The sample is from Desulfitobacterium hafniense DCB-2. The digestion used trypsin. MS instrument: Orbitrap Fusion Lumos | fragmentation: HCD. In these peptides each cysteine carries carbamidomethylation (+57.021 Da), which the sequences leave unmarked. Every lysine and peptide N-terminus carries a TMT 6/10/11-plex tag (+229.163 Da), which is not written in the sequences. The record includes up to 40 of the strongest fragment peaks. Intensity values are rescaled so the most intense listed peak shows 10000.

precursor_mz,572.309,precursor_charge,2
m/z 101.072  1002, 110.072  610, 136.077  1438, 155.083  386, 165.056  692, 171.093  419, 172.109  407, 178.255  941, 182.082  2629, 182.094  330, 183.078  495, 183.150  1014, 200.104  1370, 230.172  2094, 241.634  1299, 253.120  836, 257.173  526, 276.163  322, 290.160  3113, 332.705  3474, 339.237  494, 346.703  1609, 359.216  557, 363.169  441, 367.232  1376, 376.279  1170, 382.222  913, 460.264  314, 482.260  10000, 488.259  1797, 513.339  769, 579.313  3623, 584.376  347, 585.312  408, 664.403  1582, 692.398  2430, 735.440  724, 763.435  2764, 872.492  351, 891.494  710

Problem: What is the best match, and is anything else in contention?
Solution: HDPIAQAY
Assignment confidence: 99%

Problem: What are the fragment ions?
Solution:
482.260: b2
579.313: b3
763.435: b5
182.082: y1
692.398: b4
230.172: intact tag
346.703: b4²⁺
664.403: a4
136.077: imm. Y
367.232: b1
200.104: int(AQ)
101.072: imm. Q
382.222: b5²⁺
253.120: y2
735.440: a5
891.494: b6
110.072: imm. H
339.237: a1
363.169: y3-H2O
172.109: int(AQ-CO)

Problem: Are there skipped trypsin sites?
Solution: None present.

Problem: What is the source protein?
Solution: Ribosome maturation factor RimP (rimP, B8FR10), residues 67 to 74.